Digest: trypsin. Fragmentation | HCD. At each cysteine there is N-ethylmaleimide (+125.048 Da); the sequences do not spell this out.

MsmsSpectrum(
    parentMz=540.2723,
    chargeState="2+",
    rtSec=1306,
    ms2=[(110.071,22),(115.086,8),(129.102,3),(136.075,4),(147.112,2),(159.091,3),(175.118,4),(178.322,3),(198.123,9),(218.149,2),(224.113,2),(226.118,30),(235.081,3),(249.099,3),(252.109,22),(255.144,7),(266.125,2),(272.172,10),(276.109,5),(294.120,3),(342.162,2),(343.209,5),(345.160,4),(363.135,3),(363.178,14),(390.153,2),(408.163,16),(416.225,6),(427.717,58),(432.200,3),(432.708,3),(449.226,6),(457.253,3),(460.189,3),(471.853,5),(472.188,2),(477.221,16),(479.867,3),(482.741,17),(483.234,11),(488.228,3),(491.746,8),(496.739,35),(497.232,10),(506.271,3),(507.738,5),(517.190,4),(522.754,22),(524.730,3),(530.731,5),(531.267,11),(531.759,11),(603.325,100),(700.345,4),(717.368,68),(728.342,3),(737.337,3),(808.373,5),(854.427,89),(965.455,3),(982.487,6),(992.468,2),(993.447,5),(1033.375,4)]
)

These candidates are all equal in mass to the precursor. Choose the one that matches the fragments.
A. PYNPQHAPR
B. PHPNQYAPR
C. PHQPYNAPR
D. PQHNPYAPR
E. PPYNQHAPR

The answer is D.

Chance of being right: 0.99
Peak labels: 110.071 -> imm H, 136.075 -> imm Y, 175.118 -> y1+, 198.123 -> a2+, 224.113 -> HN-CO internal, 226.118 -> b2+, 252.109 -> HN internal, 255.144 -> y2-NH3+, 266.125 -> QH internal, 272.172 -> y2+, 343.209 -> y3+, 363.178 -> b3+, 427.717 -> y7++, 449.226 -> a4+, 477.221 -> b4+, 483.234 -> y8-NH3++, 491.746 -> y8++, 506.271 -> y4+, 531.267 -> precursor-H2O++, 531.759 -> precursor-NH3++, 603.325 -> y5+, 700.345 -> y6-NH3+, 717.368 -> y6+, 737.337 -> b6+, 808.373 -> b7+, 854.427 -> y7+, 965.455 -> y8-NH3+, 982.487 -> y8+